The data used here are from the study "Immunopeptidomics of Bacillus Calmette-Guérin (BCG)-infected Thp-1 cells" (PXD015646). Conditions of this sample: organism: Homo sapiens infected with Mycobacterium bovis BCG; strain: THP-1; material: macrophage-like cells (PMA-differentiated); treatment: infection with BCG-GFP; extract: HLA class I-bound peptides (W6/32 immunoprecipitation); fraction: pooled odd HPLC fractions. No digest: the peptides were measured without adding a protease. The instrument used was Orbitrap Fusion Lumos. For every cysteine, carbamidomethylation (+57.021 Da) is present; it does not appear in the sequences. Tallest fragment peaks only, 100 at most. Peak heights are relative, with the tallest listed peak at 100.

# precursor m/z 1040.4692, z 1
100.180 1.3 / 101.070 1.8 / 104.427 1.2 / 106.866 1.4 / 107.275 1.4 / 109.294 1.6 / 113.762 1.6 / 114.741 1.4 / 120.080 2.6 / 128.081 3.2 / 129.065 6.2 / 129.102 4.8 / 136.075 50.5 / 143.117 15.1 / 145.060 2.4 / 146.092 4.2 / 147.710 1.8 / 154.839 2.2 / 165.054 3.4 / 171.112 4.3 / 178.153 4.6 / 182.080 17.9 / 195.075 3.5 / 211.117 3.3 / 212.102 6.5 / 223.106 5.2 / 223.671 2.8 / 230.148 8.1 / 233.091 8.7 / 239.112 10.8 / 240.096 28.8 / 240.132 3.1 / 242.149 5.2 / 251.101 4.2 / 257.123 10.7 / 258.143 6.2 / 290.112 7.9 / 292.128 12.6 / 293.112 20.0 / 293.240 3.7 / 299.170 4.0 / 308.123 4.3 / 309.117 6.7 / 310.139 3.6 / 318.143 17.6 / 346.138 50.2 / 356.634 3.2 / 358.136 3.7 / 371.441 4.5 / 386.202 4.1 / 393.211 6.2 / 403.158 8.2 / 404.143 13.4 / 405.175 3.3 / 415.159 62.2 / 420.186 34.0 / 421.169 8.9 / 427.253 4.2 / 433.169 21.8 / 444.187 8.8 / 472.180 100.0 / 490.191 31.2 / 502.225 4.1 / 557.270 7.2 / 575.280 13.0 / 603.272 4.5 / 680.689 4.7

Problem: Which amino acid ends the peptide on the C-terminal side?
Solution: Y, that is, tyrosine.

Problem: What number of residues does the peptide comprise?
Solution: The peptide is 9 residues long.

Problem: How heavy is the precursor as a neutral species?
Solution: The value is 1039.462 Da, the product of (m/z − 1.00728) and 1.

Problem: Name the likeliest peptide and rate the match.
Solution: (-17.03)-QAYSGIQQY
Conf.: confident, 99%
Could also be: none close

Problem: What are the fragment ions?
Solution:
182.08 y1
310.14 y2
346.14 b3
433.17 b4
490.19 b5
603.27 b6
292.13 y2-H2O
420.19 y3-H2O
415.16 b4-H2O
472.18 b5-H2O
318.14 a3
405.18 a4
575.28 a6
143.12 GI-CO internal
145.06 SG internal
171.11 GI internal
223.11 YS-CO internal
233.09 YS-H2O internal
240.13 SGI-H2O internal
242.15 IQ internal
251.10 YS internal
257.12 QQ internal
258.14 SGI internal
290.11 YSG-H2O internal
299.17 GIQ internal
308.12 YSG internal
386.20 SGIQ internal
101.07 imm(Q)
136.08 imm(Y)

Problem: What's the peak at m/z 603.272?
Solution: What appears at m/z 603.272 is b6, namely the first 6 residues (QAYSGI), charge 1+.